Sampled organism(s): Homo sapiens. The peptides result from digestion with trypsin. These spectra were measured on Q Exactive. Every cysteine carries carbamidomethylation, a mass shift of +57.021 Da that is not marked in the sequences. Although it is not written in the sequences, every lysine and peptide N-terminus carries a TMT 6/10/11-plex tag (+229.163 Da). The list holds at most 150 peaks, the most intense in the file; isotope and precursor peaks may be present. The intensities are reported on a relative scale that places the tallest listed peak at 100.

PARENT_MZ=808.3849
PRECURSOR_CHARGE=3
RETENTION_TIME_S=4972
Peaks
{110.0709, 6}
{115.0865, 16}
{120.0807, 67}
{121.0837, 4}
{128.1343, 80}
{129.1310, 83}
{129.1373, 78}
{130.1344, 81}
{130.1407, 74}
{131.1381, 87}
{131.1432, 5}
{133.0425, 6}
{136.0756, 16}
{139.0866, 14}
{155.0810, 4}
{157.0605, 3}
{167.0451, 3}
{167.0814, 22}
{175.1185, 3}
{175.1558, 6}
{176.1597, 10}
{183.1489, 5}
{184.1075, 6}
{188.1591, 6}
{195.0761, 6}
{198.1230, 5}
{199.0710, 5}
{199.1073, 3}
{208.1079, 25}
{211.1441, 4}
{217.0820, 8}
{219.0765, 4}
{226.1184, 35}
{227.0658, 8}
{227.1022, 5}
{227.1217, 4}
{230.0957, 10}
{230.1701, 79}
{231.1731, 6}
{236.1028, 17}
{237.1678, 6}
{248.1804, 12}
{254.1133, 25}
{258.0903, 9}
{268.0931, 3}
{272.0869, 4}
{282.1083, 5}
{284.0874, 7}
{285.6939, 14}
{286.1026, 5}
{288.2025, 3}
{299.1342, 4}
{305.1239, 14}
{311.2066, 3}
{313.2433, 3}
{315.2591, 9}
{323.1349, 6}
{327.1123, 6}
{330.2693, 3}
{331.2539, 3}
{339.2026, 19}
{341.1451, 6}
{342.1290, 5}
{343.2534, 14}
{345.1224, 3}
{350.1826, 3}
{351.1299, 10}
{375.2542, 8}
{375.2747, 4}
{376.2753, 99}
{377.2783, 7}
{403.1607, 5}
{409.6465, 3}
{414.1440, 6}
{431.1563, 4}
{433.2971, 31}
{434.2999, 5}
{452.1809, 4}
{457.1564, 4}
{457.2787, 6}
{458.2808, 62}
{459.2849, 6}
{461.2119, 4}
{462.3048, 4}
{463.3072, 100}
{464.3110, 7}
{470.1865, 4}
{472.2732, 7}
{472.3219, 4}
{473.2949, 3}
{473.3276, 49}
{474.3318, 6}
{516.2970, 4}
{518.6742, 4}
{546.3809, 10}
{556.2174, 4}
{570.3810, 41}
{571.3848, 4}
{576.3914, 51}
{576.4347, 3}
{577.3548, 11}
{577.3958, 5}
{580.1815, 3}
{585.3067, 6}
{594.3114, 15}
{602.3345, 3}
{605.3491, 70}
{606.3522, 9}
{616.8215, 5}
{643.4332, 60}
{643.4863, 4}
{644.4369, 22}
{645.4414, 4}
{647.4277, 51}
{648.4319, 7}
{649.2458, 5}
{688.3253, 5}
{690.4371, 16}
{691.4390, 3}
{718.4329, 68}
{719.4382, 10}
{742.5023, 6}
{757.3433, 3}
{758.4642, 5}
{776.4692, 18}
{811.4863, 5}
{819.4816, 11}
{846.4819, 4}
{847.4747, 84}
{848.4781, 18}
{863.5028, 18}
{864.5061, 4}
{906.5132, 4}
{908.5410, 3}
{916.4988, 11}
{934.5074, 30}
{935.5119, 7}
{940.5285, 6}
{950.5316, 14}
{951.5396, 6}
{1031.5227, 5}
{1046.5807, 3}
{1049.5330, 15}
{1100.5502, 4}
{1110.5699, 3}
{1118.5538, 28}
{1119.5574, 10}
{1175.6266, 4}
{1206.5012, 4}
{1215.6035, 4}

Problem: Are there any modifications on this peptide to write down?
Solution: Yes, modified as follows: phosphorylation on S8.

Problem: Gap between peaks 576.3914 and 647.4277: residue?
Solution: The difference is 71.0363, which corresponds to alanine (A), residue mass 71.0371.

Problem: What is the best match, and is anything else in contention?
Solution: LDFIESDS(ph)PCSSEALSK (confidence 99%)

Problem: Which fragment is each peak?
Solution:
120.0807	F immonium
121.0837	F immonium 13C
128.1343	tag reporter
129.1310	tag reporter
129.1373	tag reporter
130.1344	tag reporter
130.1407	tag reporter
131.1381	tag reporter
131.1432	tag reporter
133.0425	C(cam) immonium
199.0710	internal-ES-H2O
217.0820	internal-ES
230.0957	internal-PC-CO
230.1701	intact tag
231.1731	intact tag 13C
258.0903	internal-PC
315.2591	a1
327.1123	internal-PCS-H2O
343.2534	b1
345.1224	internal-PCS
376.2753	y1
377.2783	y1 13C
458.2808	b2
459.2849	b2 13C
463.3072	y2
464.3110	y2 13C
576.3914	y3
577.3548	a3
577.3958	y3 13C
605.3491	b3
606.3522	b3 13C
647.4277	y4
648.4319	y4 13C
690.4371	a4
691.4390	a4 13C
718.4329	b4
719.4382	b4 13C
758.4642	y5-H2O
776.4692	y5
819.4816	a5
846.4819	y6-NH3
847.4747	b5
848.4781	b5 13C
863.5028	y6
864.5061	y6 13C
906.5132	a6
916.4988	b6-H2O
934.5074	b6
935.5119	b6 13C
950.5316	y7
951.5396	y7 13C
1031.5227	b7-H2O
1049.5330	b7
1110.5699	y8
1118.5538	b8-H3PO4
1119.5574	b8-H3PO4 13C
1215.6035	b9-H3PO4

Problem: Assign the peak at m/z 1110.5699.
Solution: The m/z 1110.5699 peak is y8, meaning the last 8 residues (CSSEALSK), charge 1+.

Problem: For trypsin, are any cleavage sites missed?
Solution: It has none.

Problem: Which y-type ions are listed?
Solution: y1, y2, y3, y4, y5, y6, y7 and y8.